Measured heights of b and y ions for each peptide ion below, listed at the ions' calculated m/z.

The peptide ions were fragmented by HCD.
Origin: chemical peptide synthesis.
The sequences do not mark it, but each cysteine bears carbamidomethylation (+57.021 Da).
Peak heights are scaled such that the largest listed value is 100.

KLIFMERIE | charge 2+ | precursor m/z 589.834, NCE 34
148.060 100 y1
242.186 26 b2
261.145 30 y2
355.270 19 b3
417.246 9 y3
459.765 11 b7^2+
516.307 4 b8^2+
546.288 11 y4
677.329 32 y5
824.397 70 y6
937.481 79 y7
1050.565 38 y8

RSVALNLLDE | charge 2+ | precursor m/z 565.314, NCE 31
148.060 28 y1
263.087 74 y2
264.169 4 b5^2+
321.190 17 b6^2+
343.209 5 b3
376.171 9 y3
377.732 13 b7^2+
414.246 15 b4
489.255 1 y4
527.330 23 b5
641.373 100 b6
754.457 97 b7
867.541 67 b8
982.568 25 b9

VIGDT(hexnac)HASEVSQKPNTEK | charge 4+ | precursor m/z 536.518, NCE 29
147.113 51 y1
213.160 100 b2
276.155 77 y2
344.189 4 y9^3+
377.203 6 y3
385.208 6 b4
466.246 18 y8^2+
515.780 47 y9^2+
519.258 47 b13^3+
588.299 85 y5
623.306 20 b16^3+
623.817 15 y11^2+
659.336 24 y12^2+
716.394 25 y6
727.865 45 y13^2+
778.384 58 b13^2+
897.431 26 b7
931.484 29 y8
1246.627 18 y11
1317.664 7 y12

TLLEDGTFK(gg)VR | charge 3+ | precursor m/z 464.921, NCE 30
175.119 21 y1
215.139 100 b2
258.666 3 y3^2+
274.187 27 y2
328.223 3 b3
332.200 13 y4^2+
382.724 7 y5^2+
411.235 2 y6^2+
457.266 5 b4
468.749 7 y7^2+
516.325 51 y3
589.812 13 y9^2+
663.394 56 y4
764.441 13 y5
821.463 33 y6
936.490 81 y7
1065.532 22 y8

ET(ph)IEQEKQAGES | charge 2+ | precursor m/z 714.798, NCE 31
106.050 35 y1
235.092 21 y2
292.114 16 y3
311.064 28 b2
363.151 18 y4
424.148 7 b3
438.707 3 y8^2+
491.210 20 y5
503.228 5 y9^2+
619.305 91 y6
748.347 77 y7
876.406 74 y8
1005.448 100 y9
1118.532 23 y10
1137.482 3 b9
1194.504 4 b10

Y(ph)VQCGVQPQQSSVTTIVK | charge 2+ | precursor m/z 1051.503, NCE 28
147.113 1 y1
246.181 3 y2
343.105 7 b2
359.265 2 y3
460.313 2 y4
471.164 11 b3
561.361 9 y5
631.195 9 b4
688.216 11 b5
787.284 18 b6
816.425 5 y15^2+
834.493 6 y8
880.454 6 y16^2+
915.343 14 b7
962.552 7 y9
1187.663 100 y11
1315.722 28 y12
1471.812 14 y14
1631.842 6 y15

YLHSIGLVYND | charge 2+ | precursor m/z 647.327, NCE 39
134.045 12 y1
248.088 78 y2
411.151 7 y3
414.214 100 b3
501.246 71 b4
614.330 13 b5
671.351 94 b6
784.435 60 b7
883.504 18 b8